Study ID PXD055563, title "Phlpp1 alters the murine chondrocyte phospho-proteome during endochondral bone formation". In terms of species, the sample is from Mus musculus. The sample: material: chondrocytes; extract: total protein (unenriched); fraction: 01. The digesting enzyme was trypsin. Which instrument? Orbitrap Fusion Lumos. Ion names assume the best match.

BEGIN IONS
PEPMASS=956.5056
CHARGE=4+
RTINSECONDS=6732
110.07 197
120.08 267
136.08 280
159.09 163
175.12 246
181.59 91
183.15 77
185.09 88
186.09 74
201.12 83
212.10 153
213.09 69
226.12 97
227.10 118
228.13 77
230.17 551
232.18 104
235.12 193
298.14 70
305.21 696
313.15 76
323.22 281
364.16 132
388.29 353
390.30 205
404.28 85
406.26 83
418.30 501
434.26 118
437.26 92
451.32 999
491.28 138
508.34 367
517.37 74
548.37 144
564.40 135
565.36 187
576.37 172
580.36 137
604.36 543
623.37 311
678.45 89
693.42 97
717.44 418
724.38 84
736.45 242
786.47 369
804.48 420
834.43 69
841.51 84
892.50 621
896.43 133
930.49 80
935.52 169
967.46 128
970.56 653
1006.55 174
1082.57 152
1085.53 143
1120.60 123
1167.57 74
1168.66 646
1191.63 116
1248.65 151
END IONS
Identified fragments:
* 451.32 = y1
* 508.34 = y2
* 623.37 = y3
* 736.45 = y4
* 437.26 = y5 2+
* 970.56 = y6
* 1168.66 = y8
* 434.26 = b1
* 491.28 = b2
* 604.36 = b3
* 717.44 = b4
* 804.48 = b5
* 935.52 = b6
* 1006.55 = b7
* 1120.60 = b8
* 1191.63 = b9
* 1248.65 = b10
* 786.47 = b5-H2O
* 406.26 = a1
* 576.37 = a3
* 186.09 = internal-AN
* 201.12 = internal-LS
* 212.10 = internal-PN
* 226.12 = internal-AGP
* 235.12 = internal-PH
* 313.15 = internal-PNT
* 110.07 = Imm-H
* 120.08 = Imm-F
* 305.21 = intact tag
Proposed peptide: (+304.21)-EGLLSMANAGPNTNGSQFFITTVPTPHLDGK(+304.21)
Certainty: very high, 99%
Monoisotopic mass: 3821.9908 Da
Share of listed intensity explained: 58%
Cleavages seen: 17 of 30
Organism: Mus musculus
Observed mass: 3821.993 Da
Residues whose order the peaks leave open: P11-V23, P24-T25